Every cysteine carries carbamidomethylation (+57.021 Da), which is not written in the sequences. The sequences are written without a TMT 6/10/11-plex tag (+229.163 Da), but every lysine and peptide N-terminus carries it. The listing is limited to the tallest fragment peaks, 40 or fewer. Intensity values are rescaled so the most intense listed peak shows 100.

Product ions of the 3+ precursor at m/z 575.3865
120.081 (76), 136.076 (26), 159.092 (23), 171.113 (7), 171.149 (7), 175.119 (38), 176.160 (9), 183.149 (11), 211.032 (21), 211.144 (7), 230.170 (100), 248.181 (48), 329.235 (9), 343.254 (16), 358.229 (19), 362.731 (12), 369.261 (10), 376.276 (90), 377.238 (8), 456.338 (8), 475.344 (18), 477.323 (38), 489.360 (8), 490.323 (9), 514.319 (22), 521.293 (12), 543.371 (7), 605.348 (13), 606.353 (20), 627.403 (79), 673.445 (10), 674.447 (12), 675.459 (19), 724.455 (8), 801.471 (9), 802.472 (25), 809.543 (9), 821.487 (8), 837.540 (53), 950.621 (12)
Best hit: NLGLPIIVVVTK
Estimated probability: 98%
Modifications: only the fixed ones; Molecular formula: C76[13C]8H148N16[15N]2O19; Calculated mass: 1723.1377 Da; Explained intensity: 46%; Backbone bonds with an ion: 8 of 11
Peak labels: 376.276 = y(1), 477.323 = y(2), 675.459 = y(4), 514.319 = b(3), 627.403 = b(4), 724.455 = b(5), 837.540 = b(6), 950.621 = b(7), 809.543 = a(6), 230.170 = cleaved tag

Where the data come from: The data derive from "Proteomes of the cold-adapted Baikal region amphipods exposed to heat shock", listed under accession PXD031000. The sample: organism: Eulimnogammarus verrucosus; material: whole body; mixed conditions: heat shock (24.6 °C, 24 h), control 6 °C before and after exposition, pooled reference. Digestion was done with trypsin. MS used: Q Exactive. Multiply charged fragments may be listed at their singly charged m/z, since the data were charge-deconvoluted.